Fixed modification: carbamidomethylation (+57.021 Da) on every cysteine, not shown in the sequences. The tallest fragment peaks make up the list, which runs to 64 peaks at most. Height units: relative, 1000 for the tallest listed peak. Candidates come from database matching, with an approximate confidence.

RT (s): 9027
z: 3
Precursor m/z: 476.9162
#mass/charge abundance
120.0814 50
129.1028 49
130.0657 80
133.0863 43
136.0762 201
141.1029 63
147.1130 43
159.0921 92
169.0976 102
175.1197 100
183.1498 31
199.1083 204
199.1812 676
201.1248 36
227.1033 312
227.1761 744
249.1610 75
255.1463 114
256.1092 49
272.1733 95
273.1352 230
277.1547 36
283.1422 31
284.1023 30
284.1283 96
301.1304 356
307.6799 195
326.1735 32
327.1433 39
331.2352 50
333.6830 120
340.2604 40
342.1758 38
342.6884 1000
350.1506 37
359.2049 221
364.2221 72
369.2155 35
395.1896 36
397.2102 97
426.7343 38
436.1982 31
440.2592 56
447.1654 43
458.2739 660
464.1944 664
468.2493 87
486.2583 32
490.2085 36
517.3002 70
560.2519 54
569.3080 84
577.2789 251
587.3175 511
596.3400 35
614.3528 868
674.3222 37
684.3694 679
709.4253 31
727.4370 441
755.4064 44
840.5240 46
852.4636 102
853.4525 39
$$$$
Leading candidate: NWYLPAPEVSPR (confidence 99%)
Modified residues: none
Formula: C67H97N17O18
Calculated monoisotopic mass: 1427.7197 Da
Mass error: +4.9 ppm
Matched intensity: 62%
Bond coverage: 10 of 11
Taxon: Homo sapiens
Precursor neutral mass: 1427.727 Da
Peak annotations:
- 175.1197: y1
- 272.1733: y2
- 359.2049: y3
- 458.2739: y4
- 587.3175: y5
- 684.3694: y6
- 342.6884: y6(2+)
- 755.4064: y7
- 852.4636: y8
- 426.7343: y8(2+)
- 301.1304: b2
- 464.1944: b3
- 577.2789: b4
- 255.1463: y2-NH3
- 342.1758: y3-NH3
- 440.2592: y4-H2O
- 569.3080: y5-H2O
- 333.6830: y6-H2O(2+)
- 284.1023: b2-NH3
- 447.1654: b3-NH3
- 560.2519: b4-NH3
- 273.1352: a2
- 436.1982: a3
- 141.1029: PA-CO internal
- 169.0976: PA internal
- 199.1083: PE-CO internal
- 227.1033: PE internal
- 249.1610: YL-CO internal
- 277.1547: YL internal
- 326.1735: PEV internal
- 350.1506: WY internal
- 397.2102: APEV internal
- 136.0762: imm Y
- 159.0921: imm W

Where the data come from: The sample was obtained from Homo sapiens. Sample details: material: colorectal tissue, microdissected cells (FFPE); clinical group: adenoma. Protein digestion was performed with trypsin. How were the ions fragmented? By HCD.